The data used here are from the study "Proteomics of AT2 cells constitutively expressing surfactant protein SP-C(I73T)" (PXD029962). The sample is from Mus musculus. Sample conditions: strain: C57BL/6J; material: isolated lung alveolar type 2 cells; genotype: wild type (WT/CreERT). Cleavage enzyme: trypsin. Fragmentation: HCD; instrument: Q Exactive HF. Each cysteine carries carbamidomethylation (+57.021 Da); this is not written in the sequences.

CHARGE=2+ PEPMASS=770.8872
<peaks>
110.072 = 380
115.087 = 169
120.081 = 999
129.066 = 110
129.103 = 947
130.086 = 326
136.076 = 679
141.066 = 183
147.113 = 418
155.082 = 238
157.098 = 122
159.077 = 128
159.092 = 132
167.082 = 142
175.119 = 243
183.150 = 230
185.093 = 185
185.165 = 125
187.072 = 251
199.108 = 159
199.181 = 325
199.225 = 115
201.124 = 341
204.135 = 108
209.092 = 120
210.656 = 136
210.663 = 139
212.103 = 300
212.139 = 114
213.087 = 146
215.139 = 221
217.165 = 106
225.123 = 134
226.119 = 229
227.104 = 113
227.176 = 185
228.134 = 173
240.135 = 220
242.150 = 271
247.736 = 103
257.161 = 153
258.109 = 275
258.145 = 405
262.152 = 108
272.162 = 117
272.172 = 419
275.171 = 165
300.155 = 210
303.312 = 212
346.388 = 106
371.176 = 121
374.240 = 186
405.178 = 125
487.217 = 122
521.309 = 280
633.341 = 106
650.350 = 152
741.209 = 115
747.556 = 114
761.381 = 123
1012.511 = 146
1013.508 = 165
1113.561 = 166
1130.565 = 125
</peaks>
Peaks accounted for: 120.08 is immonium F; 129.10 is y1-H2O; 130.09 is y1-NH3; 136.08 is immonium Y; 147.11 is y1; 159.08 is a2; 187.07 is b2; 257.16 is y2-H2O; 258.15 is y2-NH3; 272.16 is a3; 275.17 is y2; 300.16 is b3; 374.24 is y3; 405.18 is QEF internal; 521.31 is y4; 650.35 is y5; 761.38 is y6-NH3; 1012.51 is y8; 1013.51 is y8 isotope; 1113.56 is y9
First choice: ADLQTAYQEFVQK
Confidence in the match: 99%
PTMs: none; Chemical formula: C69H105N17O23; Monoisotopic mass: 1539.7569 Da; Mass error: +1.9 ppm; Explained intensity: 44%; Backbone bonds with an ion: 9 of 12; Source protein: Microtubule-associated tumor suppressor 1 homolog (Mtus1, Q5HZI1); Organism: Mus musculus; Observed mass: 1539.760 Da; Order not shown by the fragments: A1-D2, A6-Q8